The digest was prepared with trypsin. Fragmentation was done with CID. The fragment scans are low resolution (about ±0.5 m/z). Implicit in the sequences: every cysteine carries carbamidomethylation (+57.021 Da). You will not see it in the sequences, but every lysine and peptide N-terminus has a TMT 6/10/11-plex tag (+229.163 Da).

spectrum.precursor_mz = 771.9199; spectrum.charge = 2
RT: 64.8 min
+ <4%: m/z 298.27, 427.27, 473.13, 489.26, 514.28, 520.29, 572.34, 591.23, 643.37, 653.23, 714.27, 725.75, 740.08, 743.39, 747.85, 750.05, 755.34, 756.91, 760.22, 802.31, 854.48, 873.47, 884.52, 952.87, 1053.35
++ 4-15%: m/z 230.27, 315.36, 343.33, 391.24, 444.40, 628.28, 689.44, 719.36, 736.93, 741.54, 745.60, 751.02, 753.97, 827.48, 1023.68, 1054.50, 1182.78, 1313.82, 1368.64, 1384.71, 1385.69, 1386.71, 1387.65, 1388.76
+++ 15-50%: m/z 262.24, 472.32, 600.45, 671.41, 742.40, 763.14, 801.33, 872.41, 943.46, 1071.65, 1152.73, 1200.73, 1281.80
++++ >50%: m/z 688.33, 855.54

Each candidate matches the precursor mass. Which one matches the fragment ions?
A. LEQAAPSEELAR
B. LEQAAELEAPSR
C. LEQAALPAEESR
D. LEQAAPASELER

LEQAALPAEESR, labeled C.

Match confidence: 0.99
Marked peaks: 262.24 = y2, 391.24 = y3, 520.29 = y4, 591.23 = y5, 688.33 = y6, 801.33 = y7, 872.41 = y8, 943.46 = y9, 1071.65 = y10, 1200.73 = y11, 343.33 = b1, 472.32 = b2, 600.45 = b3, 671.41 = b4, 742.40 = b5, 855.54 = b6, 1023.68 = b8, 1152.73 = b9, 1281.80 = b10, 1368.64 = b11, 854.48 = y8-H2O, 1054.50 = y10-NH3, 315.36 = a1, 444.40 = a2, 572.34 = a3, 643.37 = a4, 827.48 = a6, 763.14 = parent-H2O++, 473.13 = b2 13C, 689.44 = y6 13C, 743.39 = b5 13C, 802.31 = y7 13C, 873.47 = y8 13C